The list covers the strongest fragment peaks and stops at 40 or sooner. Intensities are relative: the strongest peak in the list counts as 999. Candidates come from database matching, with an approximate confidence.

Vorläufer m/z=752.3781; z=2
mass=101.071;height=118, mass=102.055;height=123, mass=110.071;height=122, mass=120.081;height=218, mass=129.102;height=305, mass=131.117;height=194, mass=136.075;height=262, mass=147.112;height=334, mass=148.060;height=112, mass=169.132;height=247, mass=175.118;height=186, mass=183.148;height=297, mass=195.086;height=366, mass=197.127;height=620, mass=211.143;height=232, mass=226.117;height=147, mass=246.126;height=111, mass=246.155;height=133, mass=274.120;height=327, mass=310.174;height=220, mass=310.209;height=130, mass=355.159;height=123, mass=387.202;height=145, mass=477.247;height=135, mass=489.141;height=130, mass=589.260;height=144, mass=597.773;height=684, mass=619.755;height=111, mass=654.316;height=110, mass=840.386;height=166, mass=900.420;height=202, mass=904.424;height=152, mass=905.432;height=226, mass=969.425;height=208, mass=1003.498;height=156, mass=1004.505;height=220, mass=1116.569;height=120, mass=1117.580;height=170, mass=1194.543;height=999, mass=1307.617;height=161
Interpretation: VPLPQEC(+57.02)LQEYK (confidence 99%)
Modifications: carbamidomethylation on C7
Elemental formula: C67H106N16O21S
Calculated monoisotopic mass: 1502.7439 Da
Intensity explained: 66%
Bond coverage: 6 of 11
From protein: Uncharacterized protein LOC116289893 (LOC116289893, A0A6P8HC41)
Residues: 23-34
Neutral mass: 1502.742 Da
Residues whose order the peaks leave open: V1-P2, P4-Q5, C7-E10
Annotated peaks: 147.11 [y1] | 310.17 [y2] | 840.39 [y6] | 969.43 [y7] | 1194.54 [y9] | 597.77 [y9(2+)] | 1307.62 [y10] | 654.32 [y10(2+)] | 197.13 [b2] | 310.21 [b3] | 129.10 [y1-18] | 589.26 [y9-17(2+)] | 169.13 [a2] | 183.15 [PL-28 internal] | 211.14 [PL internal] | 226.12 [PQ internal] | 246.13 [C(+57.02)L-28 internal] | 274.12 [C(+57.02)L internal] | 355.16 [PQE internal] | 101.07 [immonium Q] | 102.06 [immonium E] | 136.08 [immonium Y]

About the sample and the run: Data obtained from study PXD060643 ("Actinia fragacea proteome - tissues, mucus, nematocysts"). The origin of the sample is Actinia fragacea. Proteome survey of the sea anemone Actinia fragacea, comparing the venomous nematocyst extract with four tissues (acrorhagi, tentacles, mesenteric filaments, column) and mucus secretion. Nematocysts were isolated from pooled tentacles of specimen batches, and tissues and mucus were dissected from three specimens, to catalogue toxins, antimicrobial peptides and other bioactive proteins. Recorded for this sample: extract: SDT buffer protein extract, trypsin digest. The proteins underwent trypsin digestion. Data were collected on Q Exactive HF.